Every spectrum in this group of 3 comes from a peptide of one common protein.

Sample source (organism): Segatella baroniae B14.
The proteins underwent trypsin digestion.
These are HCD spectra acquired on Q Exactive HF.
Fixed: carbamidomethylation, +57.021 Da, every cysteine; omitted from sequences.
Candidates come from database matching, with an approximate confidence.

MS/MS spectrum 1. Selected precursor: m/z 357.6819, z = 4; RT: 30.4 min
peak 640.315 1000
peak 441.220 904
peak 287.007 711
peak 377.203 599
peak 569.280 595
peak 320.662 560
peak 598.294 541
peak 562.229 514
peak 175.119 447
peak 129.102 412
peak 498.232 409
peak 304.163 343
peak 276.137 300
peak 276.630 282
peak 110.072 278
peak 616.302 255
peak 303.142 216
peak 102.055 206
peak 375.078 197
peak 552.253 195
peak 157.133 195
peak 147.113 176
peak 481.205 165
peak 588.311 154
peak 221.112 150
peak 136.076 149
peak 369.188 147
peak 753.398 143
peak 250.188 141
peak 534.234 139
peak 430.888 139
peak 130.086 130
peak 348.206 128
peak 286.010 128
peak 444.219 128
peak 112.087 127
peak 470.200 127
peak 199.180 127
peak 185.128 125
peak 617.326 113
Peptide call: M(ox)REEILAQHER (confidence 99%)
Ions assigned: 175.119 [y1+], 304.163 [y2+], 441.220 [y3+], 221.112 [y3++], 569.280 [y4+], 640.315 [y5+], 320.662 [y5++], 753.398 [y6+], 377.203 [y6++], 562.229 [b4+], 552.253 [y4-NH3+], 276.137 [y4-H2O++], 276.630 [y4-NH3++], 369.188 [b3-CH4SO+], 498.232 [b4-CH4SO+], 534.234 [a4+], 157.133 [internal-LA-CO], 185.128 [internal-LA], 102.055 [immonium E], 110.072 [immonium H], 112.087 [immonium R-NH3]

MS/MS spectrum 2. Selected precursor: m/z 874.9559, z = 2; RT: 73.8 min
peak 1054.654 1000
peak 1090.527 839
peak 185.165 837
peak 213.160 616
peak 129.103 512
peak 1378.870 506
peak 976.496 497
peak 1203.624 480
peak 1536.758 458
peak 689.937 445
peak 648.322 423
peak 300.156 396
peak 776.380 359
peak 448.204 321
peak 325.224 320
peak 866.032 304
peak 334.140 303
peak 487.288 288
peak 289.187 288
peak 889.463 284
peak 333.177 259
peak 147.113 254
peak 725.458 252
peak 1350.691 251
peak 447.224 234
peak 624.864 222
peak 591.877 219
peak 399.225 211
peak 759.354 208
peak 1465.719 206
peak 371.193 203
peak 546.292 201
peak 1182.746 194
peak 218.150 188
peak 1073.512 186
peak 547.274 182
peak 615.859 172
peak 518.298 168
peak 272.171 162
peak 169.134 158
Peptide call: IVADFLNSIQTVDGEK (confidence 99%)
Ions assigned: 147.113 [y1+], 333.177 [y3+], 448.204 [y4+], 547.274 [y5+], 648.322 [y6+], 776.380 [y7+], 889.463 [y8+], 976.496 [y9+], 1203.624 [y11+], 1350.691 [y12+], 1465.719 [y13+], 1536.758 [y14+], 213.160 [b2+], 399.225 [b4+], 546.292 [b5+], 129.103 [y1-H2O+], 759.354 [y7-NH3+], 1073.512 [y10-NH3+], 185.165 [a2+], 518.298 [a5+], 334.140 [internal-ADF], 447.224 [internal-ADFL]
Probably co-isolated: EGIAPVKPILTELVAAK [z=2] - 218.150 [y2+], 289.187 [y3+], 300.156 [b3+], 371.193 [b4+], 1054.654 [y10+], 1182.746 [y11+], 1378.870 [y13+]

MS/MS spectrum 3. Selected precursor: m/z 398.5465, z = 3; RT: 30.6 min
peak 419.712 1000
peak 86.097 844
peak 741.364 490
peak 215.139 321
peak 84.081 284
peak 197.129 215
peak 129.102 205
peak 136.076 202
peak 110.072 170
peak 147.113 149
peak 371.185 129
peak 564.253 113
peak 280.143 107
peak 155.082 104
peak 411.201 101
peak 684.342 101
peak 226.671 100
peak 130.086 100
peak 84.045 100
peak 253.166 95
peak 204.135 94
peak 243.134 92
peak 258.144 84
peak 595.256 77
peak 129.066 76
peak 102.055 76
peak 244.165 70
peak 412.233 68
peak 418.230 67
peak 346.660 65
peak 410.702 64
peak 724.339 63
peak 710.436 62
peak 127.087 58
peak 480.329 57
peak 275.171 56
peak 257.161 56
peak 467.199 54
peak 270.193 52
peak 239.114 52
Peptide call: EILPGGSQHQK (confidence 99%)
Ions assigned: 147.113 [y1+], 275.171 [y2+], 412.233 [y3+], 684.342 [y6+], 741.364 [y7+], 371.185 [y7++], 419.712 [y8++], 280.143 [y8+++], 243.134 [b2+], 129.102 [y1-H2O+], 130.086 [y1-NH3+], 257.161 [y2-H2O+], 258.144 [y2-NH3+], 724.339 [y7-NH3+], 410.702 [y8-H2O++], 411.201 [y8-NH3++], 102.055 [a1+], 215.139 [a2+], 127.087 [internal-PG-CO], 155.082 [internal-PG], 564.253 [internal-PGGSQH], 84.045 [immonium E-H2O], 84.081 [immonium K-NH3], 86.097 [immonium L/I], 110.072 [immonium H]

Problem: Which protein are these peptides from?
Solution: Mannan endo-1,4-beta-mannosidase (PBR_0356, D8DY07).

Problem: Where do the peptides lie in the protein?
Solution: MREEILAQHER (99-109), EILPGGSQHQK (138-148), IVADFLNSIQTVDGEK (155-170).

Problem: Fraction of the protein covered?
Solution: 38 of the 357 residues, or 11%.